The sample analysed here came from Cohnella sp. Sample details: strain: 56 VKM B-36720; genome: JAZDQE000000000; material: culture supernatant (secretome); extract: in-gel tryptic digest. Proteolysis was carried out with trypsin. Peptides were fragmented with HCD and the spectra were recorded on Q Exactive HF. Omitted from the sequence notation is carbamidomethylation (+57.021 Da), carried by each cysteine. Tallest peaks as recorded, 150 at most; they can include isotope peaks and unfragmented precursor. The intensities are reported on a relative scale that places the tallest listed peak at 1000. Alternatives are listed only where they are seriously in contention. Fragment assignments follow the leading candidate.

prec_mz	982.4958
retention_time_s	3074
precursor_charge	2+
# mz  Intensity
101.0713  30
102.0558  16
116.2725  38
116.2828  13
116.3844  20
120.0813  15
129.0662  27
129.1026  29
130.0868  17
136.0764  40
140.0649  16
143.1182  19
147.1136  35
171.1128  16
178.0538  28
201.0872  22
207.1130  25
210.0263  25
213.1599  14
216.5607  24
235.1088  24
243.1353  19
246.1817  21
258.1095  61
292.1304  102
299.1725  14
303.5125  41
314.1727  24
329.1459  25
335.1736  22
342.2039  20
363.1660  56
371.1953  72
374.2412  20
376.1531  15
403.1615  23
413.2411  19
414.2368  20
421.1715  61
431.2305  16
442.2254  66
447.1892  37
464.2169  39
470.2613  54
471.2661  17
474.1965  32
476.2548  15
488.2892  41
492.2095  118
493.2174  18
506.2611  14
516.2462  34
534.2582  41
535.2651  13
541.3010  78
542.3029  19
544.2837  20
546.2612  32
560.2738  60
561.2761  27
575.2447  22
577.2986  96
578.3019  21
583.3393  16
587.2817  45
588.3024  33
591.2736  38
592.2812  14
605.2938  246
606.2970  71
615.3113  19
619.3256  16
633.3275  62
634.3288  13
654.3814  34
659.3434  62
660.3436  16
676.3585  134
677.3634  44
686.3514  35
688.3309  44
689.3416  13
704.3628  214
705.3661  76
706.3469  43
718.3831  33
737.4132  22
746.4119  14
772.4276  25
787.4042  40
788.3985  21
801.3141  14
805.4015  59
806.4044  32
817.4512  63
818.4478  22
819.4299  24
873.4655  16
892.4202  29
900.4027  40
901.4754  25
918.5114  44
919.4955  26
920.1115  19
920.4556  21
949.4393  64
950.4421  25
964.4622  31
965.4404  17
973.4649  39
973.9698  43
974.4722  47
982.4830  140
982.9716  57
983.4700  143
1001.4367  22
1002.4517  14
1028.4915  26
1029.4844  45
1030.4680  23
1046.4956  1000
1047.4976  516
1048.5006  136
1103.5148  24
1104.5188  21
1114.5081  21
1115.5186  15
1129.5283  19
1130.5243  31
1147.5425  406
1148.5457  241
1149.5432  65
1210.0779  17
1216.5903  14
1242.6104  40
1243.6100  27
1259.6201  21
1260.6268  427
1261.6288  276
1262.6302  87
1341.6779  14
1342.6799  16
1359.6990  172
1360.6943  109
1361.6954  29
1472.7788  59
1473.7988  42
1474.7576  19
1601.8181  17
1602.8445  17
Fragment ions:
y1 +K 147.11
y2 +V 246.18
y4 +GA 374.24
y5 +N 488.29
y6 +M 619.33
y9 +SEG 892.42
y10 +G 949.44
y11 +P 1046.50
y12 +T 1147.54
y13 +L 1260.63
y14 +V 1359.70
y15 +L 1472.78
y16 +E 1601.82
b2 +AY 235.11
b3 +G 292.13
b4 +A 363.17
b5 +E 492.21
b6 +L 605.29
b7 +V 704.36
b8 +L 817.45
y1-H2O 129.10
y1-NH3 130.09
y11-H2O 1028.49
y12-H2O 1129.53
y12-NH3 1130.52
y13-H2O 1242.61
y14-H2O 1341.68
y14-NH3 1342.68
b5-H2O 474.20
b6-H2O 587.28
b7-H2O 686.35
a2 207.11
a4 335.17
a5 464.22
a6 577.30
internal GA-CO 101.07
internal GA 129.07
internal AV-CO 143.12
internal AV 171.11
internal AE 201.09
internal LV 213.16
internal EL 243.14
internal GAE 258.11
internal AEL 314.17
internal ELV 342.20
internal GAEL 371.20
internal AELV 413.24
internal YGAE 421.17
immonium E 102.06
immonium Y 136.08
b5+i 493.22
a6+i 578.30
b6+i 606.30
b7+i 705.37
b8+i 818.45
y10+i 950.44
y11+i 1047.50
y11+2i 1048.50
y12+i 1148.55
y12+2i 1149.54
y13-H2O+i 1243.61
y13+i 1261.63
y13+2i 1262.63
y14+i 1360.69
y14+2i 1361.70
First choice: AYGAELVLTPGSEGMNGAVK (confident)
Mods: none | Calculated monoisotopic mass: 1962.9721 Da | Precursor mass error: +2.5 ppm | Bonds covered: 15 of 19 | Neutral mass: 1962.977 Da